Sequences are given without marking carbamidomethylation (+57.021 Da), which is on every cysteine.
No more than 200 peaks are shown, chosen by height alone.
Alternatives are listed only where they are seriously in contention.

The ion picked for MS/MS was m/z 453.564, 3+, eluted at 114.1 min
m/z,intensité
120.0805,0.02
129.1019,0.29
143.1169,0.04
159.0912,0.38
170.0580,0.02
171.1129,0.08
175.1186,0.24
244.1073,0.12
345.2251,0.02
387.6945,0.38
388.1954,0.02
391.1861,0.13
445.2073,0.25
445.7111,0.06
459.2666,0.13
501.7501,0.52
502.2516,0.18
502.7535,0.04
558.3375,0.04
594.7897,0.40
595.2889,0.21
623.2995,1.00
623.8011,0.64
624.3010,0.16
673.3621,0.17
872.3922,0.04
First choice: LGWIDQAERDR
Chance of being right: 99%
Mods: none; Formula: C58H91N19O19; Monoisotopic mass: 1357.6739 Da; Backbone bonds with an ion: 6 of 10; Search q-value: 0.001; Protein match: 3-dehydroquinate synthase (aroB, Q88CV2); Residues: 280-290
Annotation: 143.1169: a2+, 159.0912: imm(W), 171.1129: b2+, 175.1186: y1+, 244.1073: internal GW, 387.6945: y6++, 388.1954: y6++ isotope, 445.2073: y7++, 445.7111: y7++ isotope, 501.7501: y8++, 502.2516: y8++ isotope, 502.7535: y8++ 2nd isotope, 594.7897: y9++, 595.2889: y9++ isotope, 623.2995: y10++, 623.8011: y10++ isotope, 624.3010: y10++ 2nd isotope

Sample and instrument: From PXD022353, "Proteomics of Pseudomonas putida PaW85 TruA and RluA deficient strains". Sample organism: Pseudomonas putida KT2440. Recorded for this sample: strain: PaW85 (KT2440 isogenic); material: whole cells; genotype: rluA deletion; medium: M9 glucose + casamino acids; time: mid-log phase. Peptides were produced with trypsin as the protease. Spectra were acquired on LTQ Orbitrap XL.